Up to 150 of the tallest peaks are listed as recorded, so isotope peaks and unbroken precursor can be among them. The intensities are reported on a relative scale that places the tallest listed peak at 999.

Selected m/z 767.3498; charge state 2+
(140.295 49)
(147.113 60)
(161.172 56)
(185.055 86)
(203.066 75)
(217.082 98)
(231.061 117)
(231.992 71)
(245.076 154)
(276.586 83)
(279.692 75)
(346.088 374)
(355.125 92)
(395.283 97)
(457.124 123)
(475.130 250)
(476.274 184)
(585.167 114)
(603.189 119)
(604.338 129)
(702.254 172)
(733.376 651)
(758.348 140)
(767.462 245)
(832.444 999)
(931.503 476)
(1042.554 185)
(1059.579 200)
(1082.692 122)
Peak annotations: 147.113 y1 +K, 476.274 y4 +DTL, 604.338 y5 +Q, 733.376 y6 +E, 832.444 y7 +V, 931.503 y8 +V, 1059.579 y9 +Q, 231.061 b2 +DD, 346.088 b3 +D, 475.130 b4 +E, 603.189 b5 +Q, 702.254 b6 +V, 1042.554 y9-NH3, 457.124 b4-H2O, 585.167 b5-H2O, 203.066 a2, 758.348 precursor-H2O^2, 217.082 internal-DT, 245.076 internal-DE
Suggested sequence: DDDEQVVEQDTLK (prob. 99%)
Precursor error: +0.5 ppm
Share of listed intensity explained: 83%
Backbone bonds with an ion: 9 of 12
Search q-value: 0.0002
Observed mass: 1532.685 Da

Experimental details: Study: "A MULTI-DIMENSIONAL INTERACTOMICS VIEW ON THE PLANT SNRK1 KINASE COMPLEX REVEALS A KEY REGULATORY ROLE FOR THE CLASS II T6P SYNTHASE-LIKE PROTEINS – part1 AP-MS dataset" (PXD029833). Origin (species): Arabidopsis thaliana. For digestion, trypsin was used.